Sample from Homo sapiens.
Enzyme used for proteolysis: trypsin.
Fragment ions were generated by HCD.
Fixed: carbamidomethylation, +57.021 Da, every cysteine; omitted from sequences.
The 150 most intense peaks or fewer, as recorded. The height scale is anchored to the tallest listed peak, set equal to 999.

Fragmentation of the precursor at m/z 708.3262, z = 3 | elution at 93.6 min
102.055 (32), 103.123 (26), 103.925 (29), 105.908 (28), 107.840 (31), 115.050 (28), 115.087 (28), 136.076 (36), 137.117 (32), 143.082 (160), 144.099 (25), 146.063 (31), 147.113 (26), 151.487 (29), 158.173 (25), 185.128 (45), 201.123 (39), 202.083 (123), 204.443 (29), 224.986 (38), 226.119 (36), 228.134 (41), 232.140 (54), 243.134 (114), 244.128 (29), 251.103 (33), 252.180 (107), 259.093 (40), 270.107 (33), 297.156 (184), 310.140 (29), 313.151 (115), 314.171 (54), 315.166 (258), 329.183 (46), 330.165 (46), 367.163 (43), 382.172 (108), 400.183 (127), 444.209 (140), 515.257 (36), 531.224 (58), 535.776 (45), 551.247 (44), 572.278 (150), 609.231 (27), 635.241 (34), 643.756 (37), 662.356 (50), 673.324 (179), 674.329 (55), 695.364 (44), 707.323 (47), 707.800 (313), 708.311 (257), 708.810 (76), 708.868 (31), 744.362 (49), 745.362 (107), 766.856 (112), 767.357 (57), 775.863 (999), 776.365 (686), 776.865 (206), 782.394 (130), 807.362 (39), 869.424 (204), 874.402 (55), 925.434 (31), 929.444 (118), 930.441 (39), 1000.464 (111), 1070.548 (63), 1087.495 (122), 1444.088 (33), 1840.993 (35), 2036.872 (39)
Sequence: (carb)-ASLEEPPDGPSAGQATGPGEGR [99%]
Modified residues: carbamylation on the N-terminus | Molecular formula: C86H135N27O36 | Theoretical neutral mass: 2121.9563 Da | Intensity explained: 56% | Bond coverage: 11 of 21 | From protein: Phosphatidylserine synthase 2 (PTDSS2, Q9BVG9) | Protein positions: 23-44 | Observed mass: 2121.957 Da | Order taken from the database: P6-A12, G13-Q14, P18-E20, G21-R22
Assigned peaks: 102.055 immonium E; 115.050 b1; 201.123 int. SL; 202.083 b2; 232.140 y2; 243.134 int. LE; 259.093 int. EE; 270.107 int. PDG; 297.156 b3-H2O; 310.140 int. PPD; 313.151 int. GPSA; 315.166 b3; 330.165 int. SLE; 367.163 int. PPDG; 444.209 b4; 515.257 y5; 551.247 int. PPDGPS; 572.278 y6; 673.324 y7; 674.329 y7 13C; 744.362 y8; 766.856 y17-H2O 2+; 767.357 y17-H2O 2+ 13C; 775.863 y17 2+; 776.365 y17 2+ 13C; 776.865 y17 2+ 13C2; 929.444 y10; 930.441 y10 13C